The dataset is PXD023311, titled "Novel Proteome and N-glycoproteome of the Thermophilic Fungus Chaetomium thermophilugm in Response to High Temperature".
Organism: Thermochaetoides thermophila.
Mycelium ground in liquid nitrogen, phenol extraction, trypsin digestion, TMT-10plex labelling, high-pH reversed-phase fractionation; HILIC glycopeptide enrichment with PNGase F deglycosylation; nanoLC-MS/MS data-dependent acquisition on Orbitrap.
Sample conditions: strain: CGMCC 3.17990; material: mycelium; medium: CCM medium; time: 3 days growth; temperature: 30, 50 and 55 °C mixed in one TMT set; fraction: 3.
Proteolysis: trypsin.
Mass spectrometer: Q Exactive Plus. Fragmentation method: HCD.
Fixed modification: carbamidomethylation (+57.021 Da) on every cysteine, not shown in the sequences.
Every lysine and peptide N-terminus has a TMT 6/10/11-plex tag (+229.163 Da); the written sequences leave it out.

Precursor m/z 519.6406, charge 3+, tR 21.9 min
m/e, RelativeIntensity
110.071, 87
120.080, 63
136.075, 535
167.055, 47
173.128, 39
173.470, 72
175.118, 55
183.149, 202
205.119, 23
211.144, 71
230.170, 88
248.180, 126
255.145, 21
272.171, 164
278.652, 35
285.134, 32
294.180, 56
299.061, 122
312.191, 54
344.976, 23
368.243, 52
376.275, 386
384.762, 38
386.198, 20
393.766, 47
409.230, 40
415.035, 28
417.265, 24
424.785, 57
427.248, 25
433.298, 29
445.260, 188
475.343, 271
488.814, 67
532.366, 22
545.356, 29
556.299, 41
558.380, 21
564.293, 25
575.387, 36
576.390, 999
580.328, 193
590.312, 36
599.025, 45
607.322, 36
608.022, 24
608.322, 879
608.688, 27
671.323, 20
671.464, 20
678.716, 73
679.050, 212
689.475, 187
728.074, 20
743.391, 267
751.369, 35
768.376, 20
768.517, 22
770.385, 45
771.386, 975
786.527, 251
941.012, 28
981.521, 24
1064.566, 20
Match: GGTYYPITVK
Confidence: secure
Modifications: only the fixed ones
Error: -1.0 ppm
Explained intensity: 75%
Bond coverage: 7 of 9
Organism: Chaetomium thermophilum
Fragment annotation: 376.275 y1, 475.343 y2, 576.390 y3, 689.475 y4, 786.527 y5, 393.766 y5²⁺, 445.260 b3, 608.322 b4, 771.386 b5, 981.521 b7, 558.380 y3-H2O, 671.464 y4-H2O, 768.517 y5-H2O, 384.762 y5-H2O²⁺, 427.248 b3-H2O, 590.312 b4-H2O, 1064.566 b8-H2O, 417.265 a3, 580.328 a4, 743.391 a5, 183.149 internal PI-CO, 211.144 internal PI, 294.180 internal PIT-H2O, 312.191 internal PIT, 136.075 Y immonium, 230.170 intact tag